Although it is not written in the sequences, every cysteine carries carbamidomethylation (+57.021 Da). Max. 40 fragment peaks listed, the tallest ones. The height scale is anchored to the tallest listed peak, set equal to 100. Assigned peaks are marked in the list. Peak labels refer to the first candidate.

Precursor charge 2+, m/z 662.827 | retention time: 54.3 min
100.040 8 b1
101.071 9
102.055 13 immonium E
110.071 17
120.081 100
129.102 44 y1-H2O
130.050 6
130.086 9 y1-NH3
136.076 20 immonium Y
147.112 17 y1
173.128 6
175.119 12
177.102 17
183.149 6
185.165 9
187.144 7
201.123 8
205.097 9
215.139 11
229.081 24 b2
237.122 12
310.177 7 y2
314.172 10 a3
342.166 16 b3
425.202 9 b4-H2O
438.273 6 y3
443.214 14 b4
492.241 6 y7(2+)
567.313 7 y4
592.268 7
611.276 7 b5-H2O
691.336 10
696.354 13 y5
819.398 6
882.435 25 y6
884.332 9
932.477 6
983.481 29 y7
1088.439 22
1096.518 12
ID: (ac)-GELTWEEKYK
Probability correct: 0.99
Runners-up: none close
Modifications: acetylation on the N-terminus
Calculated monoisotopic mass: 1323.6347 Da
Bond coverage: 9 of 9
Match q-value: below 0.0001
Observed mass: 1323.639 Da
Order not fixed by the main ion series: none

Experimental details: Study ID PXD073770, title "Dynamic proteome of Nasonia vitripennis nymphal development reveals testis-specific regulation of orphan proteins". Source species: Nasonia vitripennis. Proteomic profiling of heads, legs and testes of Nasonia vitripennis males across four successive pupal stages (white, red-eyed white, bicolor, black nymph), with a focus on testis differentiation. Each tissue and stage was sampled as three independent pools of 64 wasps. Digestion was done with trypsin. Instrument | Q Exactive HF.